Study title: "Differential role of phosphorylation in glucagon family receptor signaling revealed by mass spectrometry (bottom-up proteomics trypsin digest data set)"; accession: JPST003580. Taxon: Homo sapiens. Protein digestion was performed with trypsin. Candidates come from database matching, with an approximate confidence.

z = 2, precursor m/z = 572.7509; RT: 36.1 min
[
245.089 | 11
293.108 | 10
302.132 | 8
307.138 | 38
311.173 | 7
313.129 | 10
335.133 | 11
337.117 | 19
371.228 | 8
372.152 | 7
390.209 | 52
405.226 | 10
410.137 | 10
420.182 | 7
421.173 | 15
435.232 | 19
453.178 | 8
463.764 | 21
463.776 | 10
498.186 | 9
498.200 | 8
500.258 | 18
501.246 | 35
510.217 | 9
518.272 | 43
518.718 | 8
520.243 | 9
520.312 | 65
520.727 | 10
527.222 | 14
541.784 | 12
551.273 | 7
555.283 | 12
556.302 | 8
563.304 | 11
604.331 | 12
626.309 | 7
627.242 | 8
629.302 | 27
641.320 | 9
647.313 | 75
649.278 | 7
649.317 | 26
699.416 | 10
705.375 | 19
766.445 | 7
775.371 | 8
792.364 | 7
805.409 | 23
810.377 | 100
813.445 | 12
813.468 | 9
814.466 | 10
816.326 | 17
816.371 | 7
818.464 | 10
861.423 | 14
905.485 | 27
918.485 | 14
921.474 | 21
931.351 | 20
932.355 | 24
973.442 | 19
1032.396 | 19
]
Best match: (+57.02)-NYYEQWGK - 90%
Modifications: carbamidomethylation on the N-terminus
Calculated mass: 1143.4985 Da
Protein match: Heterogeneous nuclear ribonucleoproteins A2/B1 (HNRNPA2B1, P22626)
Location: 39-46
Organism: Homo sapiens
Measured neutral mass: 1143.487 Da
Residues the ladder does not order: W6-K8
Annotation:
- y6, 810.377
- y5, 647.313
- y3, 390.209
- y4, 518.272
- a2, 307.138
- y4-NH3, 501.246
- y5-H2O, 629.302
- y7, 973.442
- y4-H2O, 500.258
- YEQ internal, 421.173
- b2, 335.133
- b4, 627.242
- b3, 498.200
- y6-H2O, 792.364